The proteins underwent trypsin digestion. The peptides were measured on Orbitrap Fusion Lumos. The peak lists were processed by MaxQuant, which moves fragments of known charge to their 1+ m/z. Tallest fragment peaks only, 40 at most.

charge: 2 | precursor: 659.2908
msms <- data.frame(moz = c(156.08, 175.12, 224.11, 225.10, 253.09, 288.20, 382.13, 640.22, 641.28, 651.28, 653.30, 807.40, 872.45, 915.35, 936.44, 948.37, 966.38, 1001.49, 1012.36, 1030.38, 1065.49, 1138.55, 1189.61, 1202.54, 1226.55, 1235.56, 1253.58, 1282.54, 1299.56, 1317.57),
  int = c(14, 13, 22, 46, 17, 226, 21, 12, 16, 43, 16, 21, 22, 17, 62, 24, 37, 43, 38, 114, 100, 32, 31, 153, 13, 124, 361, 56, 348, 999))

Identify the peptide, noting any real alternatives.
#1 N(deam)HEEEM(ox)KDLR | 99%

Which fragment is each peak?
y1 = 175.12; a2 = 225.10; b2 = 253.09; y2 = 288.20; b3 = 382.13; b5 = 640.22; y6 = 807.40; y7-CH4SO = 872.45; b7 = 915.35; y7 = 936.44; b8-CH4SO = 966.38; y8-CH4SO = 1001.49; b8-H2O = 1012.36; b8 = 1030.38; y8 = 1065.49; y9-CH4SO = 1138.55; y9 = 1202.54; prec = 1317.57

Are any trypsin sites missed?
The peptide has 1, after K7.